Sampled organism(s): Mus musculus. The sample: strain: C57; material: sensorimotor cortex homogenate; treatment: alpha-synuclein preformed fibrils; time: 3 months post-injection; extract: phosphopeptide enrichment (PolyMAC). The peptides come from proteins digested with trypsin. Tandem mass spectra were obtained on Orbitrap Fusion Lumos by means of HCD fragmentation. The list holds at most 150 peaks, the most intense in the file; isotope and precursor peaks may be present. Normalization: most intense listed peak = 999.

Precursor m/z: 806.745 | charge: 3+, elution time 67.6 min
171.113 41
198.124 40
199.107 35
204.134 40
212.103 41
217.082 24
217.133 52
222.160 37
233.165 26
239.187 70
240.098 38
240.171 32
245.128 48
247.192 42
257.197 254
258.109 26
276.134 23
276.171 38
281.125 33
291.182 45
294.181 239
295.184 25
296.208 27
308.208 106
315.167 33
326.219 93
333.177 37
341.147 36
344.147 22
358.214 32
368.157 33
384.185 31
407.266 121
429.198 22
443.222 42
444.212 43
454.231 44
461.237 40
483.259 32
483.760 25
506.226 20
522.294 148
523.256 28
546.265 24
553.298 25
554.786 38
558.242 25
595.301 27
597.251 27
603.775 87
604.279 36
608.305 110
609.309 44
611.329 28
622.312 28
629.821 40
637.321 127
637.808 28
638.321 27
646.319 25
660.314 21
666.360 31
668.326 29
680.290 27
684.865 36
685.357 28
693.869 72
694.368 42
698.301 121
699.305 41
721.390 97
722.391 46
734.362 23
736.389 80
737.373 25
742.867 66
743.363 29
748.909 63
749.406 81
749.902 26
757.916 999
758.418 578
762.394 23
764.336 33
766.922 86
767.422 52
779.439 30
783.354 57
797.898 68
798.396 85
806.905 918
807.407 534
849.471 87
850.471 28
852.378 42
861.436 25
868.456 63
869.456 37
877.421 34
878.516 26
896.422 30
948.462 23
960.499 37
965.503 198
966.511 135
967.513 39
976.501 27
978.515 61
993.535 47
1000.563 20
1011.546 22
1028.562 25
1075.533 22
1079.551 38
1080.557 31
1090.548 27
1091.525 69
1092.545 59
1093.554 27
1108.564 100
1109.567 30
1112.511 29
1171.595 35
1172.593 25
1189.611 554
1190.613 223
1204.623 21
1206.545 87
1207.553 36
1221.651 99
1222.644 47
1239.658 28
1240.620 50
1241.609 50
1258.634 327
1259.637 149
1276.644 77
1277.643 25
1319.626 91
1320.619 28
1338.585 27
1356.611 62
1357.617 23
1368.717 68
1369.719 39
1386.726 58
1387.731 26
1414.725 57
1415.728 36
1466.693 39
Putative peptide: FPLKTDESGAC(+57.02)IINRDGHLFK
Confidence in the match: 90%
Mods: carbamidomethylation on C11 | Matched intensity: 9% | Bond coverage: 6 of 20 | Neutral mass: 2417.213 Da
Assignments: 294.181 = y2, 407.266 = y3, 204.134 = y3^2, 245.128 = b2, 358.214 = b3, 1206.545 = b11, 603.775 = b11^2, 1319.626 = b12, 660.314 = b12^2, 276.171 = y2-H2O, 685.357 = b6-NH3, 217.133 = a2, 295.184 = y2 M+1, 604.279 = b11^2 M+1, 1207.553 = b11 M+1, 1320.619 = b12 M+1